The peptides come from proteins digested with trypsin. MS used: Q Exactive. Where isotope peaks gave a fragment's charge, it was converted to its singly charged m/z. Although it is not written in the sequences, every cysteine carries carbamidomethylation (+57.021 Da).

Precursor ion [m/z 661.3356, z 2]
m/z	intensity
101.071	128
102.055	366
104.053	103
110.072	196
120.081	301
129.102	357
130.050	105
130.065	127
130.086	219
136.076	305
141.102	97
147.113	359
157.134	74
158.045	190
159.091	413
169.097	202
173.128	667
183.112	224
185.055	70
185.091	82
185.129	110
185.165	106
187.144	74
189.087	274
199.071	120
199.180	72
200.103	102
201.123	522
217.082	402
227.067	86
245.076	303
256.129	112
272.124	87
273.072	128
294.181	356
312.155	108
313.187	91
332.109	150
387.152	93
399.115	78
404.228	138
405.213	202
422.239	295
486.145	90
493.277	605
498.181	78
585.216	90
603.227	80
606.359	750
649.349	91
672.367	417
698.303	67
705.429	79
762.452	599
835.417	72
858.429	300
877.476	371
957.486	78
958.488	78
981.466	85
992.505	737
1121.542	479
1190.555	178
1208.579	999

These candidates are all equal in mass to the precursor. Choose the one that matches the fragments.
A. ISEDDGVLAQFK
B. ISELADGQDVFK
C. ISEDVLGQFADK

A - ISEDDGVLAQFK.

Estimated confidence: 0.99
Annotation: y11 1208.579, y5 606.359, y9 992.505, a2 173.128, y4 493.277, y7 762.452, b2 201.123, y10 1121.542, internal-SE 217.082, y8 877.476, imm(E) 102.055, y1 147.113, y1-H2O 129.102, y2 294.181, internal-ED 245.076, imm(F) 120.081, y3 422.239, internal-SE-CO 189.087, b2-H2O 183.112, y1-NH3 130.086, y3-NH3 405.213, internal-SED 332.109, y3-H2O 404.228, imm(Q) 101.071, internal-SE-H2O 199.071, internal-LA 185.129, b3-H2O 312.155, internal-AQ 200.103, internal-DDGV 387.152, internal-LAQ 313.187, internal-DGV 272.124, internal-ED-H2O 227.067, y6 705.429, internal-LA-CO 157.134, b7-H2O 698.303